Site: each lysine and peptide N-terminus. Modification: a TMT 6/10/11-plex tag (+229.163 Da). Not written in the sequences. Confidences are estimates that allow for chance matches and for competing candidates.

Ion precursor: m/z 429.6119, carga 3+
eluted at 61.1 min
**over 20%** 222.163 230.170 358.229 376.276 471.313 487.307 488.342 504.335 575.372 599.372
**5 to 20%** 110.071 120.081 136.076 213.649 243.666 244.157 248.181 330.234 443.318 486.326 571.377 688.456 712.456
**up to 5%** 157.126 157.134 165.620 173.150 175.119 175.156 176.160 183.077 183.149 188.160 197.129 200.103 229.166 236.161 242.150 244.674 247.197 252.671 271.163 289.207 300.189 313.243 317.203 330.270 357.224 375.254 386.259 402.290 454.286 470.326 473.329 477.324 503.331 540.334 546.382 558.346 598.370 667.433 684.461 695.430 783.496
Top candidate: QIQLAQK (0.99)
Chemical formula: C52[13C]8H105N13[15N]2O15 | Monoisotopic mass: 1285.8124 Da | Bonds covered: 6 of 6 | Source protein: Hepatocyte growth factor-regulated tyrosine kinase substrate (HGS, O14964) | Protein positions: 507-513 | Order not fixed by the main ion series: none
Ions assigned:
| m/z | ion |
|---|---|
| 376.276 | y1 |
| 504.335 | y2 |
| 252.671 | y2++ |
| 575.372 | y3 |
| 688.456 | y4 |
| 358.229 | b1 |
| 471.313 | b2 |
| 599.372 | b3 |
| 712.456 | b4 |
| 783.496 | b5 |
| 486.326 | y2-H2O |
| 487.307 | y2-NH3 |
| 244.157 | y2-NH3++ |
| 558.346 | y3-NH3 |
| 454.286 | b2-NH3 |
| 695.430 | b4-NH3 |
| 330.234 | a1 |
| 443.318 | a2 |
| 571.377 | a3 |
| 684.461 | a4 |
| 200.103 | AQ internal |
| 242.150 | IQ internal |
| 230.170 | tag ion |

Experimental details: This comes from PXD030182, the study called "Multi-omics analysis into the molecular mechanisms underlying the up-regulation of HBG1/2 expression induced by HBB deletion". The biological source of the sample is Homo sapiens. FASP trypsin digestion, 6-plex TMT labelling, HPLC peptide fractionation, TiO2 phosphopeptide enrichment; nano-LC (EASY-nLC 1000) C18 gradient with formic acid/acetonitrile, Orbitrap Exploris 480, DDA top-15 HCD. Conditions of this sample: strain: HUDEP2; material: cells; mixed conditions: wild type and HBB knockout. The digesting enzyme was trypsin. Ion dissociation was performed by HCD.